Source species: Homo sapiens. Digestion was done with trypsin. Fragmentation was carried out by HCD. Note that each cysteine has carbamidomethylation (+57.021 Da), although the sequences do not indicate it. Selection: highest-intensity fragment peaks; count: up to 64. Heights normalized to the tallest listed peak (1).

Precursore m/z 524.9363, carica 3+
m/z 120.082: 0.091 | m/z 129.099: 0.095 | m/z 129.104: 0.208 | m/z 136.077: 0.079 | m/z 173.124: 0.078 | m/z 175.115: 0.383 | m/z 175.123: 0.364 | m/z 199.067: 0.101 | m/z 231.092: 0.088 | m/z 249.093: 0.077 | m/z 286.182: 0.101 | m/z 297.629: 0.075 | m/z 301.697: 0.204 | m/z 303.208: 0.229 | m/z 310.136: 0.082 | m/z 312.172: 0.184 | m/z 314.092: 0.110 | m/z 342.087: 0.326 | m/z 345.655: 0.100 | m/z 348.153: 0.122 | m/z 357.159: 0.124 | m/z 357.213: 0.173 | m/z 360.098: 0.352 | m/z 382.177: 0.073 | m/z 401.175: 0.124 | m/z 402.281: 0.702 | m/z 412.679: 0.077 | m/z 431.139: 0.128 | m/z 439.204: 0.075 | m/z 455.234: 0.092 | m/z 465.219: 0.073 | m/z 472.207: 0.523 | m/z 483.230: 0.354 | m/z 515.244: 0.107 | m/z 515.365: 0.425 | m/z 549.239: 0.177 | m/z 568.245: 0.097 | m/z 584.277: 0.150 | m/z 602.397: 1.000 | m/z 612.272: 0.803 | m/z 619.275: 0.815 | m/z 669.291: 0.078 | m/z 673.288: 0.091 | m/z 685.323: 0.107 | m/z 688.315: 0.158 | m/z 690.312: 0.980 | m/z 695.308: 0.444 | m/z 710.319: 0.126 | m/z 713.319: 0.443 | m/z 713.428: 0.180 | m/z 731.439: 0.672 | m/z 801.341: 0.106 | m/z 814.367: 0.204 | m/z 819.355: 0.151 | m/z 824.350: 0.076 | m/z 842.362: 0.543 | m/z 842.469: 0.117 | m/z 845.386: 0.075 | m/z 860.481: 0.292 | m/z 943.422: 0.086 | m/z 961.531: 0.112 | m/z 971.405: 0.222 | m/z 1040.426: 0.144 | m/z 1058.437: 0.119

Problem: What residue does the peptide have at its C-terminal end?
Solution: R = arginine.

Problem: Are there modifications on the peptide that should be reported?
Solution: Yes, it bears cyclisation to pyroglutamate on the N-terminus.

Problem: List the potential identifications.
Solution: [-17.0265]-QRNTETEESLVKR (prob. 99%)

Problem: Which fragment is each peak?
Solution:
ion	m/z
y3	402.281
y4	515.365
y5	602.397
y6	731.439
y7	860.481
y8	961.531
b4	483.230
b5	612.272
b6	713.319
b7	842.362
b8	971.405
b9	1058.437
y6-18	713.428
y7-18	842.469
b4-18	465.219
b6-18	695.308
b7-18	824.350
b7-18^2	412.679
b9-18	1040.426
a4	455.234
a5	584.277
a6	685.323
a7	814.367

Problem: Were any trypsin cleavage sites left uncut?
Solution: 2, on the C-terminal side of R2 and K12.